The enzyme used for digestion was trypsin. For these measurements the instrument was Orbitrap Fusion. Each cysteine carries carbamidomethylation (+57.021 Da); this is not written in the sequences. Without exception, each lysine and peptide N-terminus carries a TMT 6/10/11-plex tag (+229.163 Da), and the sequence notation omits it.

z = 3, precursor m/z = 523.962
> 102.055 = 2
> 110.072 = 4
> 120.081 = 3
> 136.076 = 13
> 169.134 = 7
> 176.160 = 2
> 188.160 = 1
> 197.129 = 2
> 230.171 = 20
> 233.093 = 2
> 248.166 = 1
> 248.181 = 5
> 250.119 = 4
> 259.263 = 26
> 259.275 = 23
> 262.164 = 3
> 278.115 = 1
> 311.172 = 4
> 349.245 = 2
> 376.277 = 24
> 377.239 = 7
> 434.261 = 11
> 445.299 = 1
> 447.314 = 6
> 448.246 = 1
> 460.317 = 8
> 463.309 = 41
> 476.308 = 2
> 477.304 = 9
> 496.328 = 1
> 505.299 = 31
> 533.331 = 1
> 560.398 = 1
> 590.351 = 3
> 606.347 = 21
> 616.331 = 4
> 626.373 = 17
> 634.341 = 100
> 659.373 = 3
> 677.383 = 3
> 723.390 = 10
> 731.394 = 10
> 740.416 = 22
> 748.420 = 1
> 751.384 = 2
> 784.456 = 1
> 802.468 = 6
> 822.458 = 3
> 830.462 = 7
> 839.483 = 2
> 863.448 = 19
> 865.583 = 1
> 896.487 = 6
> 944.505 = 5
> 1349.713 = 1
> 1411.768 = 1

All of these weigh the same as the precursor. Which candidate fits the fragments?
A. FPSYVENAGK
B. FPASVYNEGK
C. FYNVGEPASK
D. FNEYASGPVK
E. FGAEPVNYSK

E, peptide FGAEPVNYSK. A count of matched b and y ions gives 2 for A, 2 for B, 3 for C, 2 for D and 12 for E.

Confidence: almost certain, 99%
Assignments:
- imm. E, 102.055
- imm. F, 120.081
- imm. Y, 136.076
- PV-CO internal, 169.134
- PV internal, 197.129
- tag ion, 230.171
- NY-CO internal, 250.119
- NY internal, 278.115
- PVN internal, 311.172
- a1, 349.245
- y1, 376.277
- b1, 377.239
- b2, 434.261
- y2-H2O, 445.299
- y2, 463.309
- a3, 477.304
- b3, 505.299
- a4, 606.347
- b4-H2O, 616.331
- y3, 626.373
- b4, 634.341
- y4-NH3, 723.390
- b5, 731.394
- y4, 740.416
- a6, 802.468
- y5-NH3, 822.458
- b6, 830.462
- y5, 839.483
- b7, 944.505